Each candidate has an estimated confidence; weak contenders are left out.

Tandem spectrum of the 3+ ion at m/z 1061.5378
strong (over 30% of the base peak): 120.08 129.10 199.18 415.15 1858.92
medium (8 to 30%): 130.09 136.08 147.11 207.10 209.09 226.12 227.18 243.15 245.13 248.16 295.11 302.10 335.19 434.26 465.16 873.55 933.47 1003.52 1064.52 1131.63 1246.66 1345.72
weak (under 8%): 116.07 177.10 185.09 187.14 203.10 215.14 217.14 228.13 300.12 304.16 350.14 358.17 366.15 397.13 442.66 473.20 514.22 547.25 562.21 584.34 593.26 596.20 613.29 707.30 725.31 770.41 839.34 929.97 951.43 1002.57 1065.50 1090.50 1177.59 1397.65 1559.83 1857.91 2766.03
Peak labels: [(147.11, "y1 +K"), (248.16, "y2 +T"), (335.19, "y3 +S"), (434.26, "y4 +V"), (873.55, "y8"), (1131.63, "y10 +EE"), (1246.66, "y11 +D"), (1345.72, "y12 +V"), (1559.83, "y14 +DV"), (1858.92, "y17 +PSD"), (929.97, "y17++"), (1003.52, "y18++ +F"), (227.18, "b2 +LI"), (584.34, "b5 +NKD"), (770.41, "b7 +DA"), (933.47, "b8 +Y"), (1064.52, "b9 +M"), (1177.59, "b10 +I"), (129.10, "y1-H2O"), (130.09, "y1-NH3"), (116.07, "y2-NH3++"), (199.18, "a2"), (185.09, "PS internal"), (217.14, "MI-CO internal"), (228.13, "IN internal"), (243.15, "NK internal"), (245.13, "MI internal"), (295.11, "YM internal"), (300.12, "PSD internal"), (302.10, "DDA internal"), (350.14, "DAY internal"), (358.17, "NKD internal"), (415.15, "PSDD internal"), (465.16, "DDAY internal"), (473.20, "NKDD internal"), (514.22, "PSDDV internal"), (120.08, "imm(F)"), (136.08, "imm(Y)")]
Best match: LINKDDAYMIFPSDDVVDEEGRIIVSTK [firm, 99%]
Modified residues: none; Chemical formula: C140H224N34O48S; Monoisotopic mass: 3181.5853 Da; Bond coverage: 16 of 27; From protein: Cadherin domain-containing protein (HMPREF9195_00103, A0AA87THL0); Measured neutral mass: 3181.592 Da; Order taken from the database: N3-D5, D6-A7, P12-D14, D15-V16, G21-I24

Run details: Experimental condition: organism: Treponema sp. T19; material: cell pellet. Peptides were produced with trypsin as the protease. Run on Q Exactive.